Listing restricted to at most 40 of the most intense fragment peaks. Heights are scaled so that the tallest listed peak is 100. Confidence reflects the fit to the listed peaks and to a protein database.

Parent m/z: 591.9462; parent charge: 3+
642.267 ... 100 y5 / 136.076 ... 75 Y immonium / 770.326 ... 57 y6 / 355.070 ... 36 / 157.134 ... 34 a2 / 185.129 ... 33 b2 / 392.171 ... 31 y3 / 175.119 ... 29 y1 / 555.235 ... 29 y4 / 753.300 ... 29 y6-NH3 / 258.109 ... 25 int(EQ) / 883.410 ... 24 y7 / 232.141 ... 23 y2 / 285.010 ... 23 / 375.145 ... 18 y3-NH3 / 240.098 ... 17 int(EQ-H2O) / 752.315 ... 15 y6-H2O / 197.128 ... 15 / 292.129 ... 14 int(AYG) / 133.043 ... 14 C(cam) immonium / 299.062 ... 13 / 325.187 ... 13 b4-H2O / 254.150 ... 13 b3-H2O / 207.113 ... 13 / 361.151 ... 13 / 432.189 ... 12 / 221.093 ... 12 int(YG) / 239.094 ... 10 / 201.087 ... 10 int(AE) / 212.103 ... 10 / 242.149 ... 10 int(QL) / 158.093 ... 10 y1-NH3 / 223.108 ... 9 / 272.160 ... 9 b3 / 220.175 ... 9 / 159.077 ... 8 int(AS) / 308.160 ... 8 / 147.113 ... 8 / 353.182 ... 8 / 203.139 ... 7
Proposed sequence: LASAYGAEQLQSYC(+57.02)GR
Conf.: secure, 99%
Share of listed intensity explained: 77%
Protein: Galectin-3-binding protein (LGALS3BP, A0A3Q2I8H8)
Measured neutral mass: 1772.817 Da
Order not fixed by the main ion series: L1-A2, A4-Q9

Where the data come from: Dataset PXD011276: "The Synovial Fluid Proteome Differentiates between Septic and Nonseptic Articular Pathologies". Sample from Equus caballus. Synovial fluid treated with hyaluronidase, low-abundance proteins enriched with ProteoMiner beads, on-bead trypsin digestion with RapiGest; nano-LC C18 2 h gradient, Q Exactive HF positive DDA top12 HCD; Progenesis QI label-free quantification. Sample details: material: synovial fluid; health: healthy; collection: post mortem, abattoir; extract: ProteoMiner low-abundance protein enrichment, on-bead tryptic digest. The proteins were cleaved with trypsin.